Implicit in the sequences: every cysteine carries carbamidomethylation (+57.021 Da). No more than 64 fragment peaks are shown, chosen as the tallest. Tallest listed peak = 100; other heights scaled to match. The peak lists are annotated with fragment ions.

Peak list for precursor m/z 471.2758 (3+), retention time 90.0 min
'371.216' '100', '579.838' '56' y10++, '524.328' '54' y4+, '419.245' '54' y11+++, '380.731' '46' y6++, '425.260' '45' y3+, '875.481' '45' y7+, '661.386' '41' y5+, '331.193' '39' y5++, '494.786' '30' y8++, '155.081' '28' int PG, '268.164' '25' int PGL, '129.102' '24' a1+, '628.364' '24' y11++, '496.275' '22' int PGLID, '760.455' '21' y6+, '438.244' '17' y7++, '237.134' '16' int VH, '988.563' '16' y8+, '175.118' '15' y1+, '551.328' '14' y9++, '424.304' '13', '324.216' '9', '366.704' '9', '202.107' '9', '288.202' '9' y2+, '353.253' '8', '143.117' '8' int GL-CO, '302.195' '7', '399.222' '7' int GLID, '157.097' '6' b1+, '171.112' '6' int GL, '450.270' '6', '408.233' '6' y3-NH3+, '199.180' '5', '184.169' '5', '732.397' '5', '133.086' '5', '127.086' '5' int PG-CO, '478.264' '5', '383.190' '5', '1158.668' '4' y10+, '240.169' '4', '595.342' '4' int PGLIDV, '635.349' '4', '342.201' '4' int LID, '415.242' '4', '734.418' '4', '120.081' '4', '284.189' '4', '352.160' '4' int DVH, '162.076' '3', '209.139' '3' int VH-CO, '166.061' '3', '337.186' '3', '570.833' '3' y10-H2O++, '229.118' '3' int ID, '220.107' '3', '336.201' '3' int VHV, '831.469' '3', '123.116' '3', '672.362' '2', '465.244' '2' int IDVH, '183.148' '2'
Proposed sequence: [+43.0058]-LPGLIDVHVHLR
Est. probability: 99%
Elemental formula: C64H106N20O16
Calculated mass: 1410.8096 Da
Precursor mass error: -2.8 ppm
Share of listed intensity explained: 75%
Backbone bonds with an ion: 11 of 11
Source protein: Multifunctional protein CAD (CAD, P27708)
Measured neutral mass: 1410.806 Da
Stretches of unproven order: none

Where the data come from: Species: Homo sapiens. The sample: run type: fraction series; strain: HEK293; material: cells; dose: 1 mg peptide; fraction: 04. The sample was digested using trypsin. Acquired with HCD fragmentation.